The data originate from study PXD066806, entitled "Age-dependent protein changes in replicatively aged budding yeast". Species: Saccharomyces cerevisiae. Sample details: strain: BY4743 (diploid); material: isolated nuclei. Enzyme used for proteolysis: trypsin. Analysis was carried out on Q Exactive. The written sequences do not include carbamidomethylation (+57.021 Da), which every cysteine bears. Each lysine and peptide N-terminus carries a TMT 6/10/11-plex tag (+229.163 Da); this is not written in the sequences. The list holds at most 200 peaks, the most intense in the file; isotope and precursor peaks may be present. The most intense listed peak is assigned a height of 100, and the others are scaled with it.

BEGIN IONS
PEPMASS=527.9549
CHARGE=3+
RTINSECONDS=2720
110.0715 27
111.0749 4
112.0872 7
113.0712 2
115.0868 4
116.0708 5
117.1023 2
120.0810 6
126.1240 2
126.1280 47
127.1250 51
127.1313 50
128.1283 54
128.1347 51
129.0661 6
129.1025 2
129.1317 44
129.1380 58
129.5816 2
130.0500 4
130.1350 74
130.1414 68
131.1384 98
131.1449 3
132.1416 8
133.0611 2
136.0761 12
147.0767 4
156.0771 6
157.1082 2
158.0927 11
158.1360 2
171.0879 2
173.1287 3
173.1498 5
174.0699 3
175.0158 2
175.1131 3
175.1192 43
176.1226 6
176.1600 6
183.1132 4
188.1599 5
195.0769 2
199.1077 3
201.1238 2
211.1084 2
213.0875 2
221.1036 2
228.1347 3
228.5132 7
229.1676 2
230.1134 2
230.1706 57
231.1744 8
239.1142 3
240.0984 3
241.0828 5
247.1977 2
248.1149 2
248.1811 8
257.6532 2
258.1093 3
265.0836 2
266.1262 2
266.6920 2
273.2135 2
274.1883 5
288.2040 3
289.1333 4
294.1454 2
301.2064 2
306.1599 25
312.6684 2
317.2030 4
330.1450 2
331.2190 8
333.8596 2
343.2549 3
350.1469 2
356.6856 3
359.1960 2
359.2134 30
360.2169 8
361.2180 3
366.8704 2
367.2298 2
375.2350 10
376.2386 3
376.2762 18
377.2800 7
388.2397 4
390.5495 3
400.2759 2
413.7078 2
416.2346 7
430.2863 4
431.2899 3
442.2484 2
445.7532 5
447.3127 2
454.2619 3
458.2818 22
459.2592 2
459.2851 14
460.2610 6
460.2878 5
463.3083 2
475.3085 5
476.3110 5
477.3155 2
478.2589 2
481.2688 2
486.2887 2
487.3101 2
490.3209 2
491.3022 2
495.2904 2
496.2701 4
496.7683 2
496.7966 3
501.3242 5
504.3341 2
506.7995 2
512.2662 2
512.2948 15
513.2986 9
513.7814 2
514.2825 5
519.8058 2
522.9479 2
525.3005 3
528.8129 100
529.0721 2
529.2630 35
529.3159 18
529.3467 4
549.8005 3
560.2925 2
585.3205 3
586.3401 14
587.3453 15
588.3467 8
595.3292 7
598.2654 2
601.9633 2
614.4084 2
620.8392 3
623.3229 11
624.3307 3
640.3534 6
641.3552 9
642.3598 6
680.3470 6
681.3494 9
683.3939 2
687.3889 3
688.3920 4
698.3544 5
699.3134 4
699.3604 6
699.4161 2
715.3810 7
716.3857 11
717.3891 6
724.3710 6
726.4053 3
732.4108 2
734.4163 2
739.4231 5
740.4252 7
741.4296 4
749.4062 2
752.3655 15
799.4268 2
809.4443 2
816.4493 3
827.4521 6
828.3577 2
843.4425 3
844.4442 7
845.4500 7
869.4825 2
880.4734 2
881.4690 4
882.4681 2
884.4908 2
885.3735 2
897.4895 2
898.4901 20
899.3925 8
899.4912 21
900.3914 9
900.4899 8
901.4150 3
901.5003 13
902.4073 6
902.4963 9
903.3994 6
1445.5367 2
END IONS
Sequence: EVQEQVQHTVR (99%)
Modifications: only the fixed ones
Theoretical neutral mass: 1580.8474 Da
Precursor mass error: -2.8 ppm
Backbone bonds with an ion: 10 of 10
Source protein: Vacuolar transporter chaperone complex subunit 4 (VTC4, P47075)
Species: Saccharomyces cerevisiae
Precursor neutral mass: 1580.843 Da
Residues the ladder does not order: none
Ion assignments: 110.07: immonium H, 111.07: immonium H M+1, 112.09: immonium R-NH3, 126.12: reporter, 126.13: reporter, 127.13: reporter, 127.13: reporter, 128.13: reporter, 128.13: reporter, 129.13: reporter, 129.14: reporter, 130.14: reporter, 130.14: reporter, 131.14: reporter, 131.14: reporter, 132.14: reporter M+1, 157.11: y1-H2O, 158.09: y1-NH3, 175.12: y1, 176.12: y1 M+1, 230.17: intact tag, 231.17: intact tag M+1, 274.19: y2, 331.22: a1, 359.21: b1, 360.22: b1 M+1, 361.22: b1 M+2, 375.24: y3, 376.24: y3 M+1, 430.29: a2, 458.28: b2, 459.29: b2 M+1, 460.29: b2 M+2, 512.29: y4, 513.30: y4 M+1, 586.34: b3, 623.32: y5-NH3, 624.33: y5-NH3 M+1, 640.35: y5, 687.39: a4, 698.35: b4-NH3, 715.38: b4, 739.42: y6, 843.44: b5